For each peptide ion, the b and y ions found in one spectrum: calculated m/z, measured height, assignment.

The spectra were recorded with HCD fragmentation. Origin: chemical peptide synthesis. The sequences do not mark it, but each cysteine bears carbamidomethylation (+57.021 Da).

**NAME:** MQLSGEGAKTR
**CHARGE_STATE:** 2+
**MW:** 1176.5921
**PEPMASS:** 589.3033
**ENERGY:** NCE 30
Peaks
* 175.119 | 0.064 (y1)
* 260.106 | 0.909 (b2)
* 276.167 | 0.032 (y2)
* 373.190 | 0.191 (b3)
* 403.212 | 0.075 (y8 2+)
* 404.262 | 0.023 (y3)
* 459.754 | 0.230 (y9 2+)
* 475.299 | 0.022 (y4)
* 523.783 | 0.169 (y10 2+)
* 532.320 | 0.209 (y5)
* 661.363 | 0.068 (y6)
* 718.384 | 0.358 (y7)
* 805.416 | 0.903 (y8)
* 918.500 | 1.000 (y9)
$$$$

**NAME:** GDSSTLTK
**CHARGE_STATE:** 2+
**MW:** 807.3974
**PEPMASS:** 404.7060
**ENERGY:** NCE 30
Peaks
* 147.113 | 0.444 (y1)
* 173.056 | 0.550 (b2)
* 248.160 | 0.586 (y2)
* 260.088 | 0.047 (b3)
* 361.245 | 0.227 (y3)
* 462.292 | 0.381 (y4)
* 549.324 | 0.428 (y5)
* 636.356 | 1.000 (y6)
* 751.383 | 0.034 (y7)
$$$$

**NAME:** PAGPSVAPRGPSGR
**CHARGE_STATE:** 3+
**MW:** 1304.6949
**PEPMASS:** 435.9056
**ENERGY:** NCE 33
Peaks
* 169.097 | 0.135 (b2)
* 175.119 | 0.052 (y1)
* 226.119 | 0.070 (b3)
* 323.171 | 0.010 (b4)
* 363.704 | 0.025 (y7 2+)
* 399.222 | 0.037 (y8 2+)
* 416.225 | 0.006 (y4)
* 417.235 | 0.007 (b9 2+)
* 448.757 | 0.034 (y9 2+)
* 473.247 | 0.030 (y5)
* 492.273 | 0.065 (y10 2+)
* 540.799 | 0.215 (y11 2+)
* 566.299 | 0.006 (b13 2+)
* 569.310 | 0.996 (y12 2+)
* 580.309 | 0.006 (b7)
* 604.828 | 1.000 (y13 2+)
* 726.401 | 0.007 (y7)
* 797.438 | 0.004 (y8)
$$$$

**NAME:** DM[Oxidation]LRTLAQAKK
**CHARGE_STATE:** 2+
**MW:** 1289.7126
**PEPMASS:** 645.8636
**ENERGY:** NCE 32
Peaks
* 147.113 | 0.625 (y1)
* 263.070 | 0.074 (b2)
* 275.208 | 0.409 (y2)
* 346.245 | 0.262 (y3)
* 409.215 | 0.157 (b7 2+)
* 473.245 | 0.186 (b8 2+)
* 572.811 | 0.066 (b10 2+)
* 588.350 | 0.394 (y10 2+)
* 746.387 | 0.155 (b6)
* 817.424 | 0.399 (b7)
* 945.482 | 0.562 (b8)
* 1016.519 | 1.000 (b9)
* 1144.614 | 0.255 (b10)
$$$$

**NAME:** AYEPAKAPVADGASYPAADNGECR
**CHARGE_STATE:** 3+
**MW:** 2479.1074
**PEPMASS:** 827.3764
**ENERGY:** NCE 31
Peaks
* 175.119 | 0.024 (y1)
* 235.108 | 0.235 (b2)
* 335.150 | 0.054 (y2)
* 364.150 | 0.110 (b3)
* 464.192 | 0.012 (y3)
* 495.209 | 0.483 (y9 2+)
* 521.214 | 0.067 (y4)
* 557.282 | 0.025 (b11 2+)
* 576.741 | 0.058 (y10 2+)
* 585.793 | 0.077 (b12 2+)
* 621.312 | 0.030 (b13 2+)
* 635.257 | 0.153 (y5)
* 660.335 | 0.015 (b6)
* 664.828 | 0.034 (b14 2+)
* 731.372 | 0.086 (b7)
* 750.284 | 0.093 (y6)
* 821.321 | 0.172 (y7)
* 828.425 | 0.197 (b8)
* 892.358 | 0.150 (y8)
* 927.493 | 0.039 (b9)
* 989.411 | 1.000 (y9)
* 998.531 | 0.038 (b10)
* 1058.990 | 0.016 (y21 2+)
* 1113.557 | 0.030 (b11)
* 1152.474 | 0.058 (y10)
* 1170.579 | 0.015 (b12)
* 1239.506 | 0.063 (y11)
* 1328.648 | 0.034 (b14)
* 1367.564 | 0.013 (y13)
* 1491.711 | 0.031 (b15)
$$$$

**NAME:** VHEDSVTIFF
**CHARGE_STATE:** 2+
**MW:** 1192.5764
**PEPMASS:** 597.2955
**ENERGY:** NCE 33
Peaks
* 166.086 | 0.666 (y1)
* 237.135 | 0.221 (b2)
* 313.155 | 1.000 (y2)
* 366.177 | 0.187 (b3)
* 384.680 | 0.073 (b7 2+)
* 481.204 | 0.156 (b4)
* 568.236 | 0.242 (b5)
* 667.305 | 0.314 (b6)
* 768.352 | 0.662 (b7)
* 881.436 | 0.417 (b8)
* 1028.505 | 0.063 (b9)
$$$$

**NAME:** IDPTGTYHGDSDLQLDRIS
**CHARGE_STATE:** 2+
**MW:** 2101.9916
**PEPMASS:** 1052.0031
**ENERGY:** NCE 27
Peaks
* 375.235 | 0.050 (y3)
* 490.262 | 0.026 (y4)
* 585.288 | 0.022 (b6)
* 678.331 | 0.020 (y12 2+)
* 748.351 | 0.025 (b7)
* 810.387 | 0.025 (y14 2+)
* 838.897 | 0.042 (y15 2+)
* 844.489 | 0.052 (y7)
* 885.410 | 0.067 (b8)
* 889.421 | 0.018 (y16 2+)
* 937.948 | 1.000 (y17 2+)
* 942.940 | 0.030 (b17 2+)
* 995.461 | 0.061 (y18 2+)
* 999.482 | 0.076 (b18 2+)
* 1046.548 | 0.031 (y9)
* 1057.458 | 0.020 (b10)
* 1218.596 | 0.075 (y11)
* 1259.517 | 0.018 (b12)
* 1355.655 | 0.058 (y12)
$$$$

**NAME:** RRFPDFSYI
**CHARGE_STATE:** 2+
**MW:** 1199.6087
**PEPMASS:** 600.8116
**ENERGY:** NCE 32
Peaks
* 132.102 | 0.083 (y1)
* 295.165 | 0.105 (y2)
* 313.210 | 0.029 (b2)
* 336.682 | 1.000 (b5 2+)
* 410.217 | 0.037 (b6 2+)
* 453.733 | 0.120 (b7 2+)
* 529.266 | 0.029 (y4)
* 535.264 | 0.117 (b8 2+)
* 557.331 | 0.063 (b4)
* 672.358 | 0.033 (b5)
* 741.345 | 0.026 (y6)
* 888.414 | 0.047 (y7)
$$$$

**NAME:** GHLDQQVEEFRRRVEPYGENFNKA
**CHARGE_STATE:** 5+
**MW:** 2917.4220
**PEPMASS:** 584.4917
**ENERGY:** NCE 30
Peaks
* 195.088 | 1.000 (b2)
* 218.150 | 0.244 (y2)
* 240.134 | 0.062 (y4 2+)
* 276.132 | 0.039 (b5 2+)
* 297.156 | 0.048 (y5 2+)
* 308.172 | 0.195 (b3)
* 332.193 | 0.216 (y3)
* 340.162 | 0.043 (b6 2+)
* 423.199 | 0.160 (b4)
* 479.261 | 0.198 (y4)
* 551.257 | 0.108 (b5)
* 579.304 | 0.017 (y14 3+)
* 593.304 | 0.290 (y5)
* 627.322 | 0.110 (b15 3+)
* 628.327 | 0.022 (y15 3+)
* 659.673 | 0.028 (b16 3+)
* 671.341 | 0.018 (y16 3+)
* 679.316 | 0.111 (b6)
* 712.352 | 0.087 (y12 2+)
* 714.028 | 0.076 (b17 3+)
* 714.356 | 0.165 (y17 3+)
* 722.347 | 0.050 (y6)
* 733.035 | 0.161 (b18 3+)
* 747.378 | 0.076 (y18 3+)
* 748.374 | 0.044 (b12 2+)
* 776.049 | 0.316 (b19 3+)
* 778.384 | 0.026 (b7)
* 779.368 | 0.069 (y7)
* 790.065 | 0.056 (y19 3+)
* 790.402 | 0.039 (y13 2+)
* 814.063 | 0.488 (b20 3+)
* 863.086 | 0.044 (b21 3+)
* 1039.484 | 0.036 (y9)
$$$$

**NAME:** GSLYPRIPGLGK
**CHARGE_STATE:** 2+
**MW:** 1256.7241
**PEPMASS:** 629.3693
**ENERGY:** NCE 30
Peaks
* 145.061 | 0.022 (b2)
* 147.113 | 0.135 (y1)
* 204.134 | 0.365 (y2)
* 258.145 | 0.259 (b3)
* 317.218 | 0.055 (y3)
* 374.240 | 0.032 (y4)
* 419.269 | 0.236 (y8 2+)
* 421.208 | 0.050 (b4)
* 471.293 | 0.233 (y5)
* 500.801 | 0.254 (y9 2+)
* 527.806 | 0.006 (b10 2+)
* 556.317 | 0.006 (b11 2+)
* 557.343 | 0.125 (y10 2+)
* 584.377 | 0.020 (y6)
* 600.859 | 0.059 (y11 2+)
* 674.362 | 0.072 (b6)
* 740.478 | 0.031 (y7)
* 787.446 | 0.173 (b7)
* 837.531 | 1.000 (y8)
* 884.499 | 0.006 (b8)
* 941.520 | 0.095 (b9)
* 1000.594 | 0.242 (y9)
* 1054.604 | 0.262 (b10)
* 1111.626 | 0.138 (b11)
* 1113.678 | 0.025 (y10)
$$$$

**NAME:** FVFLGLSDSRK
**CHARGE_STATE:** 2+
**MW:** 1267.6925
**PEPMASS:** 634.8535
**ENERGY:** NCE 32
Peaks
* 147.113 | 0.714 (y1)
* 247.144 | 0.779 (b2)
* 390.246 | 0.232 (y3)
* 394.213 | 0.416 (b3)
* 511.785 | 0.265 (y9 2+)
* 592.305 | 0.248 (y5)
* 705.389 | 0.204 (y6)
* 762.410 | 1.000 (y7)
* 875.495 | 0.433 (y8)
* 1022.563 | 0.640 (y9)
$$$$

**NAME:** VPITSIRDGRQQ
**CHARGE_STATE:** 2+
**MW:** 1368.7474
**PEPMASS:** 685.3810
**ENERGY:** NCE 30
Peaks
* 147.076 | 0.166 (y1)
* 197.128 | 0.186 (b2)
* 275.135 | 0.076 (y2)
* 310.213 | 0.073 (b3)
* 411.260 | 0.039 (b4)
* 480.254 | 0.037 (y8 2+)
* 488.258 | 1.000 (y4)
* 530.778 | 0.087 (y9 2+)
* 548.317 | 0.325 (b10 2+)
* 587.320 | 0.041 (y10 2+)
* 603.284 | 0.200 (y5)
* 612.346 | 0.433 (b11 2+)
* 635.847 | 0.379 (y11 2+)
* 767.477 | 0.132 (b7)
* 882.504 | 0.839 (b8)
* 1095.627 | 0.065 (b10)
$$$$

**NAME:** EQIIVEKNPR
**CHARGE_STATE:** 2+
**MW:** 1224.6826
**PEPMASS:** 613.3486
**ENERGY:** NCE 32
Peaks
* 175.119 | 0.056 (y1)
* 258.108 | 0.693 (b2)
* 272.172 | 0.148 (y2)
* 371.193 | 0.317 (b3)
* 371.714 | 0.068 (y6 2+)
* 386.215 | 0.144 (y3)
* 428.256 | 0.152 (y7 2+)
* 484.277 | 0.053 (b4)
* 484.798 | 0.180 (y8 2+)
* 514.310 | 0.259 (y4)
* 548.827 | 0.042 (y9 2+)
* 583.345 | 0.021 (b5)
* 643.352 | 0.519 (y5)
* 712.388 | 0.013 (b6)
* 742.421 | 1.000 (y6)
* 855.505 | 0.842 (y7)
* 954.525 | 0.010 (b8)
* 968.589 | 0.489 (y8)
$$$$